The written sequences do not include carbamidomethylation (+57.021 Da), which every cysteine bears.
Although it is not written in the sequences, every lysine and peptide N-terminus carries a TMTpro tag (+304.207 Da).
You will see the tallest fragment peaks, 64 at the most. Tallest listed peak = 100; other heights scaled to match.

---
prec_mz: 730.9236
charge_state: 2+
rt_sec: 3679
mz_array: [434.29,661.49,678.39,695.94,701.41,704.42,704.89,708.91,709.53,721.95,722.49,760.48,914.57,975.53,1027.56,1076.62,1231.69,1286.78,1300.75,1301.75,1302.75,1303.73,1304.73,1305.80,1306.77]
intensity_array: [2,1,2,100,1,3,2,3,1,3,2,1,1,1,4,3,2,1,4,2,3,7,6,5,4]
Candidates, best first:
1. ELNVSQTPLR, 90%
PTMs: only the fixed ones | Error: +0.5 ppm | Matched intensity: 8% | Protein match: Transcriptional regulator, GntR family (KY5_7941, A0A291QMM7) | Location: 43-52 | Residues whose order the peaks leave open: L2-V4, S5-Q6, P8-L9
Assignments:
1027.56 → y9
721.95 → prec-H2O(2+)
1076.62 → b7
434.29 → b1
760.48 → b4
975.53 → b6
1286.78 → b9

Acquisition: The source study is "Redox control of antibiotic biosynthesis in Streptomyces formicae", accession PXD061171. Species of origin: Streptomyces formicae. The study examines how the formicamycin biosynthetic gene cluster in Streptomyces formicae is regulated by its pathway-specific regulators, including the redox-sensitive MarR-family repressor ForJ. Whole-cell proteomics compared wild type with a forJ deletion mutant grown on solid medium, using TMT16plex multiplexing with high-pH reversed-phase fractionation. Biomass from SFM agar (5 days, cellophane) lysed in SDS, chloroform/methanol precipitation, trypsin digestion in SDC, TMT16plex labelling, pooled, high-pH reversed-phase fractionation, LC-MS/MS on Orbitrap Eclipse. Proteins were proteolysed with trypsin. The instrument was Orbitrap Eclipse, and the fragmentation method was CID. The fragment scans are low resolution (about ±0.5 m/z).